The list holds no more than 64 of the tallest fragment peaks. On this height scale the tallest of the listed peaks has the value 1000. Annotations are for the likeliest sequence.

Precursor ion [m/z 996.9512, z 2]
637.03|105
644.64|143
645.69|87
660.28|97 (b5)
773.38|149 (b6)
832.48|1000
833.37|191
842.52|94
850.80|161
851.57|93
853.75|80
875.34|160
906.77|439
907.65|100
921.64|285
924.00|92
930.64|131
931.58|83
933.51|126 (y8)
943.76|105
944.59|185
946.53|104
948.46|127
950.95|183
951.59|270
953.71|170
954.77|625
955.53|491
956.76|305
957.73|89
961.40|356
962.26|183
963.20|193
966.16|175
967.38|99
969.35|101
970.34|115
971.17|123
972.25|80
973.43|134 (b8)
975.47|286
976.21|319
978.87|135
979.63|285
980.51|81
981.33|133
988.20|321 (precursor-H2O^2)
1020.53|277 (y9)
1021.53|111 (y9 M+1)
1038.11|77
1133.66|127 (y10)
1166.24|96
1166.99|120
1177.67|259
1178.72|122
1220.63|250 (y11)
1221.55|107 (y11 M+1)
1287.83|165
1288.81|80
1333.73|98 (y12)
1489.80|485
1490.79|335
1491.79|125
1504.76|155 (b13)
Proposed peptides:
1. [Carbamidomethyl]-C[Carbamidomethyl]PTDELSLSNC[Carbamidomethyl]AVVNEK: very weak, 35%

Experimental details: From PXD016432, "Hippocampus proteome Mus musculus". Organism: Mus musculus. Peptides were produced with trypsin as the protease. MS instrument: Orbitrap Fusion ETD | fragmentation: CID. Fragments were measured at unit resolution, so match them within 0.5 m/z.